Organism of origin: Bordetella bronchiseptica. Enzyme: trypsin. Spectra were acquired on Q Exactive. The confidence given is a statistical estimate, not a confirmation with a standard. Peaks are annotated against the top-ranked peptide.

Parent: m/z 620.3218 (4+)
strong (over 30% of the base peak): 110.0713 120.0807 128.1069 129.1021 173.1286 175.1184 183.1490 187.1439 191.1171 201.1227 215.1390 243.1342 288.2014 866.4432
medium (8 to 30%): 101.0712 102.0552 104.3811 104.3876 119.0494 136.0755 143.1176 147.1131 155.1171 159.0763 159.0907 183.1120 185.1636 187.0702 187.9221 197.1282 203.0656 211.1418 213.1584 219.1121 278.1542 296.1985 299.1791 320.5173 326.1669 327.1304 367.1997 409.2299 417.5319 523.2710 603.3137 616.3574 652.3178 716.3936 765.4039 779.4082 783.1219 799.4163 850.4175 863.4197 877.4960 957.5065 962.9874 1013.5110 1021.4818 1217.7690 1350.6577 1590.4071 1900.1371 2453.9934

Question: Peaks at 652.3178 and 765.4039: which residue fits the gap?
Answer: The interval measures 113.0861 and matches leucine or isoleucine (L/I), residue mass 113.0841.

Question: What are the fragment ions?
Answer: F immonium = 120.08, a2 = 173.13, H immonium = 110.07, b2 = 201.12, y1 = 175.12, y7 = 866.44, y3 = 409.23, y8 = 1013.51, b2-H2O = 183.11, E immonium = 102.06, y6 = 765.40, y5 = 652.32, y4 = 523.27, y15+++ = 603.31, y11 = 1350.66, b3-H2O = 296.20

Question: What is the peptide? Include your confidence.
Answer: VTLELDSELKAEHFTLENPHR (prob. 99%)

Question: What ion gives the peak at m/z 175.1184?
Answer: m/z 175.1184: y1, the last residue (R), charge 1+.

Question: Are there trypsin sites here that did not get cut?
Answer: The number of missed sites is 1: after K10.